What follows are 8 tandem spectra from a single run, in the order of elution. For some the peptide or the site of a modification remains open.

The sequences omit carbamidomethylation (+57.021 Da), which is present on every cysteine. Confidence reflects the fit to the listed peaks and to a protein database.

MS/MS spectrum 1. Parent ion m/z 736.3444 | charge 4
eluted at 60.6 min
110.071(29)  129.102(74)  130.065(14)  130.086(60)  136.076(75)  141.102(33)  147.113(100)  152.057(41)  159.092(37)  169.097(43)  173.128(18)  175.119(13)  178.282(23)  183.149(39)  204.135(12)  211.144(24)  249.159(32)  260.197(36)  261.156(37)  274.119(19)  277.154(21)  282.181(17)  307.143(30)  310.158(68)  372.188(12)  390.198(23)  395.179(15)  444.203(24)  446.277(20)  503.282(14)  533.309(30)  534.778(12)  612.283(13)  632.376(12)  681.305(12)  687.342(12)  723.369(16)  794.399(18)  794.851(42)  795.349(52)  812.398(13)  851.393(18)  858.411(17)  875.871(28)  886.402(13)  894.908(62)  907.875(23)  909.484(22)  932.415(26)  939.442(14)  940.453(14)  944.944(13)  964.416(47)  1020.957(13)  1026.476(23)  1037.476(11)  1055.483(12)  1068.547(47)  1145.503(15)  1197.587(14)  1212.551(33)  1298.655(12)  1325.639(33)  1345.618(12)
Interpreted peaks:
- imm(H), 110.07
- y1-H2O, 129.10
- y1-NH3, 130.09
- y1, 147.11
- y2, 307.14
- y3, 444.20
- b4, 612.28
- b5-H2O, 681.31
- y13(2+), 794.85
- y13(2+) isotope, 795.35
- b6, 812.40
- y14(2+), 851.39
- y15-NH3(2+), 886.40
- y15(2+), 894.91
- b9-H2O, 1037.48
- b9, 1055.48
Candidate: AGEK(bio)SLN(deam)GAVSLGTNAREECNIHCK
ID confidence: weak, 40%

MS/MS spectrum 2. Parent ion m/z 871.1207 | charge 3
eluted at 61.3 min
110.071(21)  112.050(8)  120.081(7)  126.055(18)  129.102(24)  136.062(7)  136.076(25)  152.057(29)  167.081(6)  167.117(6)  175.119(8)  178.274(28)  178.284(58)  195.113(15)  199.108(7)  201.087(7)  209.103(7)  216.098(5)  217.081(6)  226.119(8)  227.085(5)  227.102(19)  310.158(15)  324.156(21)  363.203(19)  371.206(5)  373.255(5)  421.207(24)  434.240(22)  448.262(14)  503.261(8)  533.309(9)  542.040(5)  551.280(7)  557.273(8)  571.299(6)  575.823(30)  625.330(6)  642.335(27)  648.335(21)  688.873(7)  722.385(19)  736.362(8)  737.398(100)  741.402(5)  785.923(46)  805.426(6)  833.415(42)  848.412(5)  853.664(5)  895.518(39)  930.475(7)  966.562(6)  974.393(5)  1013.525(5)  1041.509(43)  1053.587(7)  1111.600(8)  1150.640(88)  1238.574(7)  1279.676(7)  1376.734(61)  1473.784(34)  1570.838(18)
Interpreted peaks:
- imm(H), 110.07
- int(PP-CO), 167.12
- y1, 175.12
- int(PP), 195.11
- int(PE-CO), 199.11
- b2, 209.10
- int(QP), 226.12
- int(PE), 227.10
- int(PPE), 324.16
- int(APPP), 363.20
- b8(2+), 371.21
- y3, 373.26
- int(PPPE), 421.21
- int(PPPAA), 434.24
- y6(2+), 448.26
- int(PPPAAV), 533.31
- int(PPAAVN(deam)), 551.28
- b6, 571.30
- y9(2+), 575.82
- b7, 642.34
- y11(2+), 688.87
- y12(2+), 737.40
- b8, 741.40
- y13(2+), 785.92
- y6, 895.52
- y7, 966.56
- b11, 1041.51
- y8, 1053.59
- y9, 1150.64
- y10, 1279.68
- y11, 1376.73
- y12, 1473.78
- y13, 1570.84
Candidate: HAPPPAAVN(deam)GQPPPEPSAPAK(bio)VVR
ID confidence: strong, 85%

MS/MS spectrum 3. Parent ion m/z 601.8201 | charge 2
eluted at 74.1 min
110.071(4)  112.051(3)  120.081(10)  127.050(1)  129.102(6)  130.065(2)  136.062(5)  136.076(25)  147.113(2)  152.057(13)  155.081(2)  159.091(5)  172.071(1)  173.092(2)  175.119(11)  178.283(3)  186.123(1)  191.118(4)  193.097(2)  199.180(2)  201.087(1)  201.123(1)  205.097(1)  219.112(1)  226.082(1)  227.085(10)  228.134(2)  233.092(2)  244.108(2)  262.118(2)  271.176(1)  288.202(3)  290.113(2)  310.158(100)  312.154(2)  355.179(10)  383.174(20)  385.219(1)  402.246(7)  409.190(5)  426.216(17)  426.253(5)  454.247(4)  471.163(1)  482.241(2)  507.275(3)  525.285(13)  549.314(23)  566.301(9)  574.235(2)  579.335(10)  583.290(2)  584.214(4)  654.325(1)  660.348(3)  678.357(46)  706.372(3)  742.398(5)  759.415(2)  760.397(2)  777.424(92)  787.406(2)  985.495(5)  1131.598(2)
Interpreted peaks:
- imm(F), 120.08
- y1, 175.12
- int(NI), 228.13
- int(FN), 262.12
- y2-NH3, 271.18
- y2, 288.20
- y3-NH3, 385.22
- y3, 402.25
- b2-NH3, 409.19
- b2, 426.22
- int(K(bio)V-CO), 426.25
- int(K(bio)V), 454.25
- b3-H2O, 507.28
- b3, 525.29
- y4, 549.31
- y7(2+), 566.30
- int(K(bio)VE), 583.29
- b4, 654.33
- y5-H2O, 660.35
- y5, 678.36
- y6-H2O, 759.42
- y6-NH3, 760.40
- y6, 777.42
- y7, 1131.60
Candidate: AK(bio)VEFNIR
ID confidence: strong, 90%

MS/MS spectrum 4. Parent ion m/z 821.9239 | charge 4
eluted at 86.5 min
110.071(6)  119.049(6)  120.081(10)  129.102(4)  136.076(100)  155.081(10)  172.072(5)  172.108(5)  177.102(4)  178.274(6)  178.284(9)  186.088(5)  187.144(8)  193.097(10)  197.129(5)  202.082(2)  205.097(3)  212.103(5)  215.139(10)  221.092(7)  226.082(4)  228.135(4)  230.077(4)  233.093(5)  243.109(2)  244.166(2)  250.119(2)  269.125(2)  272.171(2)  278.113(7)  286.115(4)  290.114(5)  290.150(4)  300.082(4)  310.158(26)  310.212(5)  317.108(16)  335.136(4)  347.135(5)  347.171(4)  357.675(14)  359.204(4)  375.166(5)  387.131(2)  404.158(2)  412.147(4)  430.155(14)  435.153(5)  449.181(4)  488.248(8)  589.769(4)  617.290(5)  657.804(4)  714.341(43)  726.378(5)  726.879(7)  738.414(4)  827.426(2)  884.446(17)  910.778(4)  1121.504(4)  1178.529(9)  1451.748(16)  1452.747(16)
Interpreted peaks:
- imm(H), 110.07
- a2, 187.14
- b2-H2O, 197.13
- b2, 215.14
- y2, 272.17
- b3-H2O, 310.21
- y6(2+), 357.68
- y3, 359.20
- y4, 488.25
- y5, 617.29
- y6, 714.34
- y13(2+), 726.38
- y13(2+) isotope, 726.88
- y7, 827.43
- y8, 884.45
- y13, 1451.75
- y13 isotope, 1452.75
Candidate: LTLNLK(bio)EDEIEAHVPKENVGLPEESPR via the M+2 peak
ID confidence: weak, 40%

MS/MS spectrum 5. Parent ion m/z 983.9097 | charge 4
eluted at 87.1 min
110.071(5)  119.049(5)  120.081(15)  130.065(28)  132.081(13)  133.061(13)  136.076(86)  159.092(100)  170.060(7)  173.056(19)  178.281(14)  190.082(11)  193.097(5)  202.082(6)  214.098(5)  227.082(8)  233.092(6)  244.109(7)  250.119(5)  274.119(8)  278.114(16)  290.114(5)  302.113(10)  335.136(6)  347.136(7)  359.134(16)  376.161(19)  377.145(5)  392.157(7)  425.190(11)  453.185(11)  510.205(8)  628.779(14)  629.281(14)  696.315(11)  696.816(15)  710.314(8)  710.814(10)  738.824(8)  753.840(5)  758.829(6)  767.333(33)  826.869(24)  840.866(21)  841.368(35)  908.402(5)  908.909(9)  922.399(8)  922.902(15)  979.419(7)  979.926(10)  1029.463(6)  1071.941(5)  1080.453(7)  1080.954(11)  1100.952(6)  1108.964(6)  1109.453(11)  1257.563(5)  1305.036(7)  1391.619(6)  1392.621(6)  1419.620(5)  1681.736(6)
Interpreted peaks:
- imm(H), 110.07
- imm(F), 120.08
- y1, 133.06
- imm(Y), 136.08
- imm(W), 159.09
- y2-NH3, 173.06
- y2, 190.08
- b3, 202.08
- int(WG), 244.11
- int(YN-CO), 250.12
- int(DW-CO), 274.12
- int(YN), 278.11
- int(DW), 302.11
- int(GNY), 335.14
- y3-NH3, 359.13
- y3, 376.16
- int(NYN), 392.16
- a6, 425.19
- b6, 453.19
- b7, 510.21
- b16(2+), 628.78
- b16(2+) isotope, 629.28
- b17(2+), 710.31
- b17(2+) isotope, 710.81
- b18(2+), 738.82
- b19(2+), 767.33
- b20(2+), 840.87
- b20(2+) isotope, 841.37
- b21(2+), 922.40
- b21(2+) isotope, 922.90
- b22(2+), 979.42
- b22(2+) isotope, 979.93
- b24-NH3(2+), 1071.94
- b24(2+), 1080.45
- b24(2+) isotope, 1080.95
- b25(2+), 1108.96
- a17, 1391.62
- a17 isotope, 1392.62
- b17, 1419.62
Candidate: SGGGGHGGSR(me)GFGGGGYGGFYNSDGYGGNYNSQGVDWWGN
ID confidence: very weak, 35%

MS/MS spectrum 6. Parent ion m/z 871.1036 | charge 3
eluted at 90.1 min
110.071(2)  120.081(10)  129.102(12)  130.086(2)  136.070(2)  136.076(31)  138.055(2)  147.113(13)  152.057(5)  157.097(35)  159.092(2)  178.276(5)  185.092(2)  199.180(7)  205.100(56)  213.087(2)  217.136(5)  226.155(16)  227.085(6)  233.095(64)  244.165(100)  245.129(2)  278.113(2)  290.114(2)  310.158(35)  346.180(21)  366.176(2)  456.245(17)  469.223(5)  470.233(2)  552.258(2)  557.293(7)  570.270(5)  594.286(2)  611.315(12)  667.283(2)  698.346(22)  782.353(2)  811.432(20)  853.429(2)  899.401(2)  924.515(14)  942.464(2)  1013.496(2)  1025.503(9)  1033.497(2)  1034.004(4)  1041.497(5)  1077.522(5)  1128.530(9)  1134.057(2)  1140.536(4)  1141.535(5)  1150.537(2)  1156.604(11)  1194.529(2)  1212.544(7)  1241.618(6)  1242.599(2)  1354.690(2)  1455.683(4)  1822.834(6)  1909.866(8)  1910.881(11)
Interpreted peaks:
- imm(F), 120.08
- y1-H2O, 129.10
- y1-NH3, 130.09
- y1, 147.11
- int(SP-CO), 157.10
- int(SP), 185.09
- a2, 205.10
- int(DP), 213.09
- y2-H2O, 226.16
- b2, 233.10
- y2, 244.17
- int(PF), 245.13
- b3, 346.18
- y4, 456.25
- int(GGK(bio)), 469.22
- int(SPER), 470.23
- y5, 557.29
- int(GGK(bio)T), 570.27
- int(PERLD), 611.32
- y8, 1025.50
- y17(2+), 1033.50
- y17(2+) isotope, 1034.00
- y9, 1140.54
- y9 isotope, 1141.54
- b10, 1156.60
- y12, 1455.68
Candidate: TMIISPERLDPFADGGK(bio)TPDPK
ID confidence: very weak, 35%

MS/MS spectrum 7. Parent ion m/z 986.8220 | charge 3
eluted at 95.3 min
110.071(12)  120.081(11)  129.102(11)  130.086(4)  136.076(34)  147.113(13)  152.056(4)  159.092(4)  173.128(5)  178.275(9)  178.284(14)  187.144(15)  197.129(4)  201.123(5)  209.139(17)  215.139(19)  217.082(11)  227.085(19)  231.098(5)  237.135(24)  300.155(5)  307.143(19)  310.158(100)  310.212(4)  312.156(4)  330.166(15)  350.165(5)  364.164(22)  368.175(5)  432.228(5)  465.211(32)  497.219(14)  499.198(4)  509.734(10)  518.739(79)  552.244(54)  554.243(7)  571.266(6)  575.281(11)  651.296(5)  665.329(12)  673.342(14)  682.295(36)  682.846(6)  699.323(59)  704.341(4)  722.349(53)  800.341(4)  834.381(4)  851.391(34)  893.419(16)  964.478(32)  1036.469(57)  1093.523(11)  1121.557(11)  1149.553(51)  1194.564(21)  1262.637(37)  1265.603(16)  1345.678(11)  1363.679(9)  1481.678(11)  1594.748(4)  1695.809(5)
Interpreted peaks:
- imm(H), 110.07
- y1-H2O, 129.10
- y1-NH3, 130.09
- y1, 147.11
- int(LS-CO), 173.13
- int(IT-CO), 187.14
- int(IT-H2O), 197.13
- int(LS), 201.12
- a2, 209.14
- int(IT), 215.14
- int(DT), 217.08
- int(TE), 231.10
- b2, 237.14
- int(IEG), 300.16
- y2, 307.14
- int(TLD-H2O), 312.16
- int(TLD), 330.17
- b3-H2O, 350.17
- y3, 364.16
- b3, 368.18
- y4, 465.21
- b4, 497.22
- b7-H2O(2+), 509.73
- b7(2+), 518.74
- y5, 552.24
- b5, 554.24
- b8(2+), 575.28
- y6, 665.33
- b10-H2O(2+), 673.34
- b6, 682.30
- y7-H2O, 704.34
- y7, 722.35
- y8, 851.39
- y9, 964.48
- b7, 1036.47
- y10, 1093.52
- a8, 1121.56
- b8, 1149.55
- y11, 1194.56
- b9, 1262.64
- y12, 1265.60
- b10-H2O, 1345.68
- b10, 1363.68
- y14, 1481.68
- y15, 1594.75
- y16, 1695.81
Candidate: HVMEGQK(bio)IITLDTATEIEGLSTGCK via the M+1 peak
ID confidence: strong, 90%

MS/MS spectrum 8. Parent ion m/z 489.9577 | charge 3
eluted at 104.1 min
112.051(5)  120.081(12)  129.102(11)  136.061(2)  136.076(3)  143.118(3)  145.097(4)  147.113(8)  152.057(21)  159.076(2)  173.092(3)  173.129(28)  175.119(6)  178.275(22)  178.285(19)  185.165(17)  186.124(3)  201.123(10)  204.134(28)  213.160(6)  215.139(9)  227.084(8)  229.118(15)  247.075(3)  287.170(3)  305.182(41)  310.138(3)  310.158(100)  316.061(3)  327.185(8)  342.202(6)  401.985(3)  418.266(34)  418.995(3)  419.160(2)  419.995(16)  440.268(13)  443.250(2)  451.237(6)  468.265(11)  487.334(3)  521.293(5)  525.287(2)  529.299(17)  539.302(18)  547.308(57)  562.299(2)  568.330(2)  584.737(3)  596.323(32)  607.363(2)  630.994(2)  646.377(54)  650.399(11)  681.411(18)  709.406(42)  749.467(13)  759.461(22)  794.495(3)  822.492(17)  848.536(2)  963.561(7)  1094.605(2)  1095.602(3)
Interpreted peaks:
- y1-H2O, 129.10
- y1, 147.11
- int(TG), 159.08
- int(LV-CO), 185.17
- y2-H2O, 186.12
- y4-NH3(2+), 201.12
- y2, 204.13
- int(LV), 213.16
- int(LT), 215.14
- int(VE), 229.12
- y3-H2O, 287.17
- y3, 305.18
- a1, 327.19
- int(LVE), 342.20
- y4, 418.27
- a2, 440.27
- int(VELT), 443.25
- b2-NH3, 451.24
- b2, 468.27
- b3-H2O, 521.29
- y5-H2O, 529.30
- b3, 539.30
- y5, 547.31
- a4, 568.33
- b4, 596.32
- y6, 646.38
- a5, 681.41
- b5, 709.41
- y7, 759.46
- a6, 794.50
- b6, 822.49
Candidate: K(bio)LAGILVELTGK
ID confidence: strong, 90%

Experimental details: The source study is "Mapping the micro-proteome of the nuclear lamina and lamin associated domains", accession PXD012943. Material from Mus musculus was analysed. Proximity labelling (BioID with BioSITe peptide enrichment) in mouse fibroblasts maps proteins at the nuclear lamina and lamin-associated domains (LADs). Cells expressing BirA-m6A-tracer with DD-Dam-LMNB1 were grown with or without shield-1 ligand, and compared with LAP2β-BioID and BirA-m6A-tracer-only controls. The enzyme used for digestion was trypsin. The spectra come from LTQ Orbitrap, and fragmentation was by HCD.